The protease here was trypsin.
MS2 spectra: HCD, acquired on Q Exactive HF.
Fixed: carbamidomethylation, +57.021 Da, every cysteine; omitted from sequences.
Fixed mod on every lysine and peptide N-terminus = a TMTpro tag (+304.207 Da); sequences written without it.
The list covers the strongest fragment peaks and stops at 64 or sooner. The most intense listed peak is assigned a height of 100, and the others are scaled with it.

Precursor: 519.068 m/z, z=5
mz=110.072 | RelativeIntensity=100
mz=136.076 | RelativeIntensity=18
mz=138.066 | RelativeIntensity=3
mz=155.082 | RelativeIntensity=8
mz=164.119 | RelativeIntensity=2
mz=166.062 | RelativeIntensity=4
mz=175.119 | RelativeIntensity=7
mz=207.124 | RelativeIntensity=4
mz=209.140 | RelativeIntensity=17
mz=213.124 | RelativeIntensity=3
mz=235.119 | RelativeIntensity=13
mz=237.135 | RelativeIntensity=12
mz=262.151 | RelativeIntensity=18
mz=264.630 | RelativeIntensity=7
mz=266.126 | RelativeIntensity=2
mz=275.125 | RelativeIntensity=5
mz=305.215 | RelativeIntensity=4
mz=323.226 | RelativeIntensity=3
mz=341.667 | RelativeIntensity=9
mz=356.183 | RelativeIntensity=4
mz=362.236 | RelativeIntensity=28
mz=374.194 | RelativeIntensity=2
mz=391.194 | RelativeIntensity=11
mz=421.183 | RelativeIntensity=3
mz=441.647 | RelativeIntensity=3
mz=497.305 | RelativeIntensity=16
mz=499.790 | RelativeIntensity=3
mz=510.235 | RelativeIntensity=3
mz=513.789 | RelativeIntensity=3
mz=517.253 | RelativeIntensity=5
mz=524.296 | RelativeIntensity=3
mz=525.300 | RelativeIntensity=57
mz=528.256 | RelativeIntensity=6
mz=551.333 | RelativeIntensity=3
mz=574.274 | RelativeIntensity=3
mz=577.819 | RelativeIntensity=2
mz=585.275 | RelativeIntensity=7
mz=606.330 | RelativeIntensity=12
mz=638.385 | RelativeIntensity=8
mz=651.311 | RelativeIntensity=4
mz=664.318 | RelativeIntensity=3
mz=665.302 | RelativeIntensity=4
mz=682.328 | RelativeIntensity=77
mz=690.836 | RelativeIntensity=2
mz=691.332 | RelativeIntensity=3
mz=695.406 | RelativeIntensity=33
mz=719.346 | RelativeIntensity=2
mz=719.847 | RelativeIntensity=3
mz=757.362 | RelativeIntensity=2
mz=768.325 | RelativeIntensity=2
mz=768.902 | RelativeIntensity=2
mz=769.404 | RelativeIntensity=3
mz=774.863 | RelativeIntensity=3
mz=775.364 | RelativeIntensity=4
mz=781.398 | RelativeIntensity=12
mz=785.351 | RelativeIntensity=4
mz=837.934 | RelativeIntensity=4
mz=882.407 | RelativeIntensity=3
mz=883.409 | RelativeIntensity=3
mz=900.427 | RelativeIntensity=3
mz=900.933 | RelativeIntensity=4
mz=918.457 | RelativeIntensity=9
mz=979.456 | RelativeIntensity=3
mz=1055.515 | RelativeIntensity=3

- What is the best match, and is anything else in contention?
  GYLGPPHQGPPMHHVPGHESR [99%]

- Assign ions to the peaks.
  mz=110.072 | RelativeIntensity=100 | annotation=immonium H
mz=136.076 | RelativeIntensity=18 | annotation=immonium Y
mz=138.066 | RelativeIntensity=3 | annotation=?
mz=155.082 | RelativeIntensity=8 | annotation=internal-GP
mz=164.119 | RelativeIntensity=2 | annotation=?
mz=166.062 | RelativeIntensity=4 | annotation=?
mz=175.119 | RelativeIntensity=7 | annotation=y1
mz=207.124 | RelativeIntensity=4 | annotation=internal-PH-28
mz=209.140 | RelativeIntensity=17 | annotation=internal-HV-28
mz=213.124 | RelativeIntensity=3 | annotation=?
mz=235.119 | RelativeIntensity=13 | annotation=internal-PH
mz=237.135 | RelativeIntensity=12 | annotation=internal-HV
mz=262.151 | RelativeIntensity=18 | annotation=y2
mz=264.630 | RelativeIntensity=7 | annotation=y4^2
mz=266.126 | RelativeIntensity=2 | annotation=internal-HQ
mz=275.125 | RelativeIntensity=5 | annotation=internal-HH
mz=305.215 | RelativeIntensity=4 | annotation=whole tag
mz=323.226 | RelativeIntensity=3 | annotation=?
mz=341.667 | RelativeIntensity=9 | annotation=y6^2
mz=356.183 | RelativeIntensity=4 | annotation=?
mz=362.236 | RelativeIntensity=28 | annotation=b1
mz=374.194 | RelativeIntensity=2 | annotation=internal-HHV
mz=391.194 | RelativeIntensity=11 | annotation=y3
mz=421.183 | RelativeIntensity=3 | annotation=internal-PGHE
mz=441.647 | RelativeIntensity=3 | annotation=?
mz=497.305 | RelativeIntensity=16 | annotation=a2
mz=499.790 | RelativeIntensity=3 | annotation=?
mz=510.235 | RelativeIntensity=3 | annotation=?
mz=513.789 | RelativeIntensity=3 | annotation=b7^2
mz=517.253 | RelativeIntensity=5 | annotation=internal-PPHQG
mz=524.296 | RelativeIntensity=3 | annotation=?
mz=525.300 | RelativeIntensity=57 | annotation=b2
mz=528.256 | RelativeIntensity=6 | annotation=y4
mz=551.333 | RelativeIntensity=3 | annotation=?
mz=574.274 | RelativeIntensity=3 | annotation=?
mz=577.819 | RelativeIntensity=2 | annotation=b8^2
mz=585.275 | RelativeIntensity=7 | annotation=y5
mz=606.330 | RelativeIntensity=12 | annotation=b9^2
mz=638.385 | RelativeIntensity=8 | annotation=b3
mz=651.311 | RelativeIntensity=4 | annotation=?
mz=664.318 | RelativeIntensity=3 | annotation=y6-18
mz=665.302 | RelativeIntensity=4 | annotation=y6-17
mz=682.328 | RelativeIntensity=77 | annotation=y6
mz=690.836 | RelativeIntensity=2 | annotation=y12^2
mz=691.332 | RelativeIntensity=3 | annotation=y12^2 13C
mz=695.406 | RelativeIntensity=33 | annotation=b4
mz=719.346 | RelativeIntensity=2 | annotation=y13^2
mz=719.847 | RelativeIntensity=3 | annotation=y13^2 13C
mz=757.362 | RelativeIntensity=2 | annotation=?
mz=768.325 | RelativeIntensity=2 | annotation=?
mz=768.902 | RelativeIntensity=2 | annotation=b12^2
mz=769.404 | RelativeIntensity=3 | annotation=b12^2 13C
mz=774.863 | RelativeIntensity=3 | annotation=y14-17^2
mz=775.364 | RelativeIntensity=4 | annotation=y14-17^2 13C
mz=781.398 | RelativeIntensity=12 | annotation=y7
mz=785.351 | RelativeIntensity=4 | annotation=?
mz=837.934 | RelativeIntensity=4 | annotation=?
mz=882.407 | RelativeIntensity=3 | annotation=?
mz=883.409 | RelativeIntensity=3 | annotation=?
mz=900.427 | RelativeIntensity=3 | annotation=y16^2
mz=900.933 | RelativeIntensity=4 | annotation=y16^2 13C
mz=918.457 | RelativeIntensity=9 | annotation=y8
mz=979.456 | RelativeIntensity=3 | annotation=?
mz=1055.515 | RelativeIntensity=3 | annotation=y9

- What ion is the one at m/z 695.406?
  m/z 695.406: b4, the first 4 residues (GYLG), charge 1+.